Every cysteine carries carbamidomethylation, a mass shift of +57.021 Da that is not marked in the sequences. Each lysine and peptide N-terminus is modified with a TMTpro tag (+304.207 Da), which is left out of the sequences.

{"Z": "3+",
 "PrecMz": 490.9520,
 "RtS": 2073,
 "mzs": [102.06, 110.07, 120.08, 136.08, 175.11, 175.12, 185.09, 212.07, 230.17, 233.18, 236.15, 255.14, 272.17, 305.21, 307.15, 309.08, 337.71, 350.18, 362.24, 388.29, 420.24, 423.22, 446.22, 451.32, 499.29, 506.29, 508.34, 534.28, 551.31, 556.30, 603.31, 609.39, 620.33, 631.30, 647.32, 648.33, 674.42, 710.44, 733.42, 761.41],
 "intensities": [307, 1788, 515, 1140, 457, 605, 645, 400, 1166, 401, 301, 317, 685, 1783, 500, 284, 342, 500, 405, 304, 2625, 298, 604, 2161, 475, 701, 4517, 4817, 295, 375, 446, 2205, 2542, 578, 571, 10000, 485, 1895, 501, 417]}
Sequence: DNNLTTGK 0.60; DNNITTGK 0.40
Marked peaks (best match):
648.33 → b(3)
534.28 → b(2)
508.34 → y(2)
420.24 → b(1)
620.33 → a(3)
609.39 → y(3)
451.32 → y(1)
710.44 → y(4)
305.21 → tag ion
506.29 → a(2)
631.30 → b(3)-NH3
733.42 → a(4)
761.41 → b(4)

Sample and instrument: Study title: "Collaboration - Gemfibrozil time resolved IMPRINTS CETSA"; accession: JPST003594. The specimen is from Homo sapiens. The sample: strain: PC3; fraction: 8. The digestion used trypsin. How were the spectra acquired? On Q Exactive, using HCD.